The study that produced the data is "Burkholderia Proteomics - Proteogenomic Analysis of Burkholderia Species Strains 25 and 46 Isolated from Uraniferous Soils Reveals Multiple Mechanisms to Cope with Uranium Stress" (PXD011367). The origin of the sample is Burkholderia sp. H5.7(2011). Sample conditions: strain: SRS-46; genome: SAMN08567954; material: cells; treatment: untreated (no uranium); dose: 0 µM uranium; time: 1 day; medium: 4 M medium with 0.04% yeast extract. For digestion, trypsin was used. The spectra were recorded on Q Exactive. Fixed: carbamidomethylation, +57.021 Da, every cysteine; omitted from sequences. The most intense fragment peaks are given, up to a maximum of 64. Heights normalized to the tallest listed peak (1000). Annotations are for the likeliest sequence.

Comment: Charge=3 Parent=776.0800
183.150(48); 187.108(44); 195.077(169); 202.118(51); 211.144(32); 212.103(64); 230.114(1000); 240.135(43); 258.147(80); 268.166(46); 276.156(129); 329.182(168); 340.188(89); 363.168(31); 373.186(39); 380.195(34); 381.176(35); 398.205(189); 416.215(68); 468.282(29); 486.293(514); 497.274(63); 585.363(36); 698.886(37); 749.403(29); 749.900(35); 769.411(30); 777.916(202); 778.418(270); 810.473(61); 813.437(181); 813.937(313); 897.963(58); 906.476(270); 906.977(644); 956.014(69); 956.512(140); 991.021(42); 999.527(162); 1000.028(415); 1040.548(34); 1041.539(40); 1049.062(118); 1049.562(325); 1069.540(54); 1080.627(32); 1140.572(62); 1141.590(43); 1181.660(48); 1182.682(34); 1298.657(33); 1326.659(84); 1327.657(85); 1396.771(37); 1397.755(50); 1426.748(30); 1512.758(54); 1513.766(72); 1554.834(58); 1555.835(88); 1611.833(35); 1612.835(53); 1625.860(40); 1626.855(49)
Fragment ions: 276.156 is y2; 486.293 is y4; 585.363 is y5; 810.473 is y7; 1080.627 is y9; 1181.660 is y10; 1396.771 is y12; 698.886 is y12^2+; 749.403 is y13^2+; 1554.834 is y14; 777.916 is y14^2+; 1625.860 is y15; 813.437 is y15^2+; 906.476 is y16^2+; 956.014 is y17^2+; 999.527 is y18^2+; 1049.062 is y19^2+; 230.114 is b2; 329.182 is b3; 416.215 is b4; 258.147 is y2-18; 468.282 is y4-18; 769.411 is y14-17^2+; 897.963 is y16-17^2+; 991.021 is y18-17^2+; 1040.548 is y19-17^2+; 212.103 is b2-18; 398.205 is b4-18; 497.274 is b5-18; 202.118 is a2; 183.150 is internal PI-28; 187.108 is internal VS; 211.144 is internal PI; 340.188 is internal PIE; 373.186 is internal SVW; 749.900 is y13^2+ M+1; 778.418 is y14^2+ M+1; 813.937 is y15^2+ M+1; 956.512 is y17^2+ M+1; 1555.835 is y14 M+1; 1626.855 is y15 M+1
Candidates:
  TQVSVWAGTSQTNRPQVPIEK (0.99)
Modified residues: none
Calculated mass: 2325.2077 Da
Error: +4.5 ppm
Bonds covered: 14 of 20
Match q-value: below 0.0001
Precursor neutral mass: 2325.218 Da
Order not fixed by the main ion series: T1-Q2, S10-Q11, N13-R14, P15-Q16, P18-I19, E20-K21